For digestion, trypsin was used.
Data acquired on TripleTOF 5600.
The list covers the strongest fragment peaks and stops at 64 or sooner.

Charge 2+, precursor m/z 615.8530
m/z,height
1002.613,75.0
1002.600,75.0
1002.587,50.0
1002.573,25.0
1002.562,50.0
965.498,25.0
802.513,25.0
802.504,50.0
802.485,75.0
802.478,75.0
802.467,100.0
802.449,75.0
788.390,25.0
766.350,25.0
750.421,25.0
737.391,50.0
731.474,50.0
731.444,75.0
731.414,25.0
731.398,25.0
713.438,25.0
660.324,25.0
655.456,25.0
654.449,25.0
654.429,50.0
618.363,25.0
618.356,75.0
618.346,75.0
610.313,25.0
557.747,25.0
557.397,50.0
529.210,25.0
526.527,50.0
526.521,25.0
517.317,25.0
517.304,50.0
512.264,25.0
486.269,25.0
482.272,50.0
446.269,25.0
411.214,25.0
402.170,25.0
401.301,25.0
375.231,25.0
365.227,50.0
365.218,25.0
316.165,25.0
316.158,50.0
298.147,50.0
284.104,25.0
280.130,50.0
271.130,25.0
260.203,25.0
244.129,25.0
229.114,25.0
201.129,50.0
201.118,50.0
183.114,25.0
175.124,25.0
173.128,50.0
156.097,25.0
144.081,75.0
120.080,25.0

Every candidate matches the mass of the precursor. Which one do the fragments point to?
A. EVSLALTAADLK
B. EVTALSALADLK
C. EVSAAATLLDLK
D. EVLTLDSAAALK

EVSLALTAADLK, option A.

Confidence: 0.99
Fragment assignments: y2 at 260.203, y3 at 375.231, y4 at 446.269, y5 at 517.304, y6 at 618.346, y7 at 731.444, y8 at 802.467, y10 at 1002.587, b2 at 229.114, b3 at 316.158, y7-H2O at 713.438, b3-H2O at 298.147, b5-H2O at 482.272